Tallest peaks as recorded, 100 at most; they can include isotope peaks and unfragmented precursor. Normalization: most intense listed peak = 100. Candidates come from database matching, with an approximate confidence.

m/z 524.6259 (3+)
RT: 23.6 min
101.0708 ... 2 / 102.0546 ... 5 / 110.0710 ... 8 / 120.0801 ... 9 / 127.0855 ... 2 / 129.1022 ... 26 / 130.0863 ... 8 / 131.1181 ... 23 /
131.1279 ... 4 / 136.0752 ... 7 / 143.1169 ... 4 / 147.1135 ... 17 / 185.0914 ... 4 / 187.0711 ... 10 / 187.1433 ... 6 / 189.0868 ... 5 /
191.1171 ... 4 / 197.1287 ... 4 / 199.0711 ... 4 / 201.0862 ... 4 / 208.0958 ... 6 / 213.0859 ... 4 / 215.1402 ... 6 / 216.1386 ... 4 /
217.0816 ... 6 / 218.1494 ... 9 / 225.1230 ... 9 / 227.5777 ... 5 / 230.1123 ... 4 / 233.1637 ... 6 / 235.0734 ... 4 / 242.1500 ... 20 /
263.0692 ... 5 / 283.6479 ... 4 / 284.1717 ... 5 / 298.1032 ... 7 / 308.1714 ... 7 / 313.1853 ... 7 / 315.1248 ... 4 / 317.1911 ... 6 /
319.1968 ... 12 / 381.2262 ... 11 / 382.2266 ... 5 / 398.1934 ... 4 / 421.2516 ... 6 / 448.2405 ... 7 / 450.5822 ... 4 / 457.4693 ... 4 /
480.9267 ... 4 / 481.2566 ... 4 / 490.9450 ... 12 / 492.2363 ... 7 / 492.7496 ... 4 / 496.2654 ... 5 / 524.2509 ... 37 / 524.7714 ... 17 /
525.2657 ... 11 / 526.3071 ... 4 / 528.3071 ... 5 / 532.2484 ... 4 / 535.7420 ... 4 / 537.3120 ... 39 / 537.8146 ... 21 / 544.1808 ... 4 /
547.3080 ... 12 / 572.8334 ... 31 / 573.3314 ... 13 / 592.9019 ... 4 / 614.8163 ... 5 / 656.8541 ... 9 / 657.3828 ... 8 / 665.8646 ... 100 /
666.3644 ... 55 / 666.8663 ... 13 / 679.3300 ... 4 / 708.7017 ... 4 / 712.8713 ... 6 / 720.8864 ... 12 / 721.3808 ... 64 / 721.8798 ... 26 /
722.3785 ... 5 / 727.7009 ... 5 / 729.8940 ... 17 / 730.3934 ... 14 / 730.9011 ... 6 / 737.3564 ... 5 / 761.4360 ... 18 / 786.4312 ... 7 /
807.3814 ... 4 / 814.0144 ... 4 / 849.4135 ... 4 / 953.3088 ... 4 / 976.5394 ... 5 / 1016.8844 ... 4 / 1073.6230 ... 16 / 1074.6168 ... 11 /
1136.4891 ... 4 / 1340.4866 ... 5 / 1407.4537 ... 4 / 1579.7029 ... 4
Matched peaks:
y1 +K 147.11
y2 +A 218.15
y3 +T 319.20
y4 +E 448.24
y5 +V 547.31
y7 +TL 761.44
y7^2+ 381.23
y10 +PSK 1073.62
y10^2+ 537.31
y11^2+ +A 572.83
y13^2+ +GE 665.86
y14^2+ +Q 729.89
b2 +LQ 242.15
y1-H2O 129.10
y1-NH3 130.09
y10-H2O^2+ 528.31
y13-H2O^2+ 656.85
y14-H2O^2+ 720.89
y14-NH3^2+ 721.38
b2-NH3 225.12
p^2+ 786.43
int. PS 185.09
int. GE 187.07
int. TL-CO 187.14
int. TL-H2O 197.13
int. EA 201.09
int. TL 215.14
int. PSK 313.19
immonium Q 101.07
immonium E 102.05
y10^2+ M+1 537.81
y11^2+ M+1 573.33
y13^2+ M+1 666.36
y13^2+ M+2 666.87
y14-NH3^2+ M+1 721.88
y14-NH3^2+ M+2 722.38
y14^2+ M+1 730.39
y14^2+ M+2 730.90
y10 M+1 1074.62
Top candidate: LQGEAPSKTLVETAK
ID confidence: 0.99
Other contenders: nothing close
Elemental formula: C68H118N18O24; Theoretical neutral mass: 1570.8566 Da; Error: -0.5 ppm; Backbone bonds with an ion: 10 of 14; Neutral mass: 1570.856 Da; Order taken from the database: G3-E4, P6-K8, T9-L10

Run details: Dissociation method: HCD. The peptides are synthetic standards.